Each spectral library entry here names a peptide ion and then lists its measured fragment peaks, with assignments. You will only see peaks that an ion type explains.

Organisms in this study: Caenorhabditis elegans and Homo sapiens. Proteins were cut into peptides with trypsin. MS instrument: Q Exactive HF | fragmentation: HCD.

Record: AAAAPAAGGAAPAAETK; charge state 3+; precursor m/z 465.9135
102.056: 259 E immonium / 115.087: 497 a2 /
129.103: 985 y1-H2O / 130.086: 505 y1-NH3 /
143.082: 754 b2 / 147.113: 1000 y1 /
186.087: 186 internal AGG / 186.124: 207 a3 /
214.119: 604 b3 / 230.150: 119 y2-H2O /
240.134: 729 internal AAP / 248.161: 415 y2 /
257.161: 141 a4 / 285.156: 165 b4 /
308.669: 587 y6^2 / 311.172: 218 internal AAAP /
354.175: 167 internal PAAGG / 359.194: 142 y3-H2O /
369.177: 346 internal PAAE / 382.209: 147 b5 /
425.212: 221 internal PAAGGA / 448.239: 272 y4 /
453.249: 170 b6 / 519.278: 218 y5 /
616.331: 958 y6 / 638.327: 250 b9
Chance of being right: 0.99

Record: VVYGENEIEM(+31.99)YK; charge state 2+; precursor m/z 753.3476
129.102: 330 y1-H2O / 130.087: 169 y1-NH3 /
136.076: 732 Y immonium / 147.113: 355 y1 /
171.149: 1000 a2 / 199.144: 540 b2 /
310.178: 101 y2 / 350.137: 95 internal YGE /
357.177: 222 internal NEI / 473.210: 126 y3 /
584.245: 122 y4-H2O / 602.246: 202 y4 /
715.339: 124 y5 / 958.435: 145 y7 /
1144.486: 279 y9 / 1307.542: 237 y10
Chance of being right: 0.90